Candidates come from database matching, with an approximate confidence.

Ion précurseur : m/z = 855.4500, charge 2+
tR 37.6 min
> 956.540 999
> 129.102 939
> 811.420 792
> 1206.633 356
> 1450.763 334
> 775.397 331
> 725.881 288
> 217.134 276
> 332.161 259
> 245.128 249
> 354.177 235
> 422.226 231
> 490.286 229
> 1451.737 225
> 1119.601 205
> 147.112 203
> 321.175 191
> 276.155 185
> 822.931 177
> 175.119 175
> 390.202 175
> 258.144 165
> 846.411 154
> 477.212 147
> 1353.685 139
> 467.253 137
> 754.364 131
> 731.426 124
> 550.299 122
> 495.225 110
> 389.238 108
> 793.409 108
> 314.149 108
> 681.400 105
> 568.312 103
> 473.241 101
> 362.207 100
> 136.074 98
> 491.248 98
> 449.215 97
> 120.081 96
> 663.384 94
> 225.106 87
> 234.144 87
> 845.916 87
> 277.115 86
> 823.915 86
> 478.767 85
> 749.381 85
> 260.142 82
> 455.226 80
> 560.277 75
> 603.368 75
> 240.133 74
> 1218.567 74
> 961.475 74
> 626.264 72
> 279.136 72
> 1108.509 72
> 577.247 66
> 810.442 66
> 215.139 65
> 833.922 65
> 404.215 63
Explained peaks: 147.112: y(1)+ +K; 276.155: y(2)+ +E; 389.238: y(3)+ +I; 490.286: y(4)+ +T; 603.368: y(5)+ +I; 731.426: y(6)+ +Q; 956.540: y(8)+ +PQ; 1119.601: y(9)+ +Y; 1206.633: y(10)+ +S; 1450.763: y(12)+ +PF; 725.881: y(12)++; 260.142: b(2)+ +KM; 754.364: b(6)+; 129.102: y(1)-H2O+; 258.144: y(2)-H2O+; 314.149: int PFS-H2O; 332.161: int PFS; 354.177: int PQQ; 495.225: int PFSY; 120.081: Imm-F; 136.074: Imm-Y
Top candidate: KMPFSYPQQITIEK (firm, 99%)
Molecular formula: C79H124N18O22S
Monoisotopic mass: 1708.8858 Da
Explained intensity: 48%
Residues the ladder does not order: K1-M2, P3-F4, P7-Q8

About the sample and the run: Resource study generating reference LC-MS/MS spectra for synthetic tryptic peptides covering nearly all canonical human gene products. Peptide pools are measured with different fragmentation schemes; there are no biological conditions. Recorded for this sample: run type: standard. Fragmentation was done with HCD. The peptides are synthetic standards.